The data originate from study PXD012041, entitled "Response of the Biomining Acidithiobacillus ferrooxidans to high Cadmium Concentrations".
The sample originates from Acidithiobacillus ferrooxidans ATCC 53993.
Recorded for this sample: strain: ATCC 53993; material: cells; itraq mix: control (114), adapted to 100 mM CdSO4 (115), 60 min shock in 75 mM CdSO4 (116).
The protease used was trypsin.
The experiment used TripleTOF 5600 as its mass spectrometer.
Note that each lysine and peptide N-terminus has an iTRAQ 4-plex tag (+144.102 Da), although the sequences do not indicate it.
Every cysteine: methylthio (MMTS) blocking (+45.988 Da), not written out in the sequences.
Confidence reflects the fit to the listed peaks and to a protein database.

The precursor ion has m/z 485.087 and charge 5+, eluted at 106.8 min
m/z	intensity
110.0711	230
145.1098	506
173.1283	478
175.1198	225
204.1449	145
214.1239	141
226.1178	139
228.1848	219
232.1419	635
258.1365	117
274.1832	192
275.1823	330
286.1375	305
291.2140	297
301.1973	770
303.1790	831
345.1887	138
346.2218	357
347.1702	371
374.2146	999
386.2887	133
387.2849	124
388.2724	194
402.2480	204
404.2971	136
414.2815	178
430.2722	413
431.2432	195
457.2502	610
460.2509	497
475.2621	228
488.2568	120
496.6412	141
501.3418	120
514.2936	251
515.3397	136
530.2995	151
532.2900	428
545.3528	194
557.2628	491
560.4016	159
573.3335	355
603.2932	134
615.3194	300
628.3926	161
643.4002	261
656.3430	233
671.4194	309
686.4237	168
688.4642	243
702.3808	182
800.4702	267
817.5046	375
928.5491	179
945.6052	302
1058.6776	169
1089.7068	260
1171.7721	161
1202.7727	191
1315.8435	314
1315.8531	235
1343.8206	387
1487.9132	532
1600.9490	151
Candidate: SAATGTTSLGDLIKEQLKR [confident, 99%]
Modifications: only the fixed ones; Matched intensity: 50%; Bond coverage: 13 of 18; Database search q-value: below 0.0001; Observed mass: 2420.399 Da; Order taken from the database: T6-L9, G10-D11, L17-K18
Annotated peaks: y1 175.12, y3 560.40, y4 688.46, y5 817.50, y6 1089.71, y6++ 545.35, y7 1202.77, y8 1315.85, y10 1487.91, y10+++ 496.64, b1 232.14, b2 303.18, b3 374.21, b4 475.26, b5 532.29, y4-NH3 671.42, y5-NH3 800.47, b4-H2O 457.25, b6-H2O 615.32, a1 204.14, a2 275.18, a3 346.22, LGD internal 286.14, IK internal 386.29, KE internal 402.25, intact tag 145.11